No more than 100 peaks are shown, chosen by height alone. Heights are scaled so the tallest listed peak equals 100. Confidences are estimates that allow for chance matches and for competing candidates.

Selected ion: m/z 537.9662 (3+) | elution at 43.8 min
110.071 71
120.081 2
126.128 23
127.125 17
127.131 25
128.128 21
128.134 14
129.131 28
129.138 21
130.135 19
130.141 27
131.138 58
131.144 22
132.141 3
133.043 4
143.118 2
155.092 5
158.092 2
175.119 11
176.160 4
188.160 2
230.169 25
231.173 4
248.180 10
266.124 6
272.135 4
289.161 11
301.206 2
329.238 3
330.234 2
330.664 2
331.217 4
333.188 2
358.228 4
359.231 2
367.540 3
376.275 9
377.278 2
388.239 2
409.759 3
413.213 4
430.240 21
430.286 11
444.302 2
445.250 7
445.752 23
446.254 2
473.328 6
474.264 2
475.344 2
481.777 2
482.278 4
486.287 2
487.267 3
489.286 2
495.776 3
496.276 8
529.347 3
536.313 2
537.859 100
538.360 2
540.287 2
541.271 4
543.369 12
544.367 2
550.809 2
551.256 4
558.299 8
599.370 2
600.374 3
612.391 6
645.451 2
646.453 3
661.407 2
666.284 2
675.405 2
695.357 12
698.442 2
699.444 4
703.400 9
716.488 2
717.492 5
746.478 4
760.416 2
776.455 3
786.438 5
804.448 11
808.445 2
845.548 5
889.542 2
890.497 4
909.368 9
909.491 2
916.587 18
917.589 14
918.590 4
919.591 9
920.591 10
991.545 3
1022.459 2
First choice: (tmt)-TVIC(cam)TIHQPSAR (confidence 98%)
Modifications: a TMT 6/10/11-plex tag on the N-terminus and carbamidomethylation on C4
Chemical formula: C66[13C]4H119N20[15N]O20S
Monoisotopic mass: 1610.8766 Da
Error: +0.1 ppm
Intensity explained: 57%
Bonds covered: 10 of 11
Measured neutral mass: 1610.877 Da
Marked peaks:
110.071 → Imm-H
126.128 → reporter
127.125 → reporter
127.131 → reporter
128.128 → reporter
128.134 → reporter
129.131 → reporter
129.138 → reporter
130.135 → reporter
130.141 → reporter
131.138 → reporter
131.144 → reporter
132.141 → reporter isotope
133.043 → Imm-C(cam)
158.092 → y1-NH3
175.119 → y1
230.169 → cleaved tag
231.173 → cleaved tag isotope
331.217 → b1
333.188 → y3
413.213 → y4-NH3
430.240 → y4
430.286 → b2
540.287 → y5-H2O
541.271 → y5-NH3
543.369 → b3
558.299 → y5
675.405 → a4
695.357 → y6
703.400 → b4
776.455 → a5
786.438 → b5-H2O
804.448 → b5
808.445 → y7
909.491 → y8

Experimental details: Derived from Drosophila melanogaster. The sample: material: embryos; time: 18-24 h after egg laying; extract: anti-HA immunoprecipitation; mixed conditions: BRWD3-HA IP and Oregon-R control IP, 3 replicates each. Protease for the digest: trypsin. Instrument: Orbitrap Fusion (fragmentation by HCD).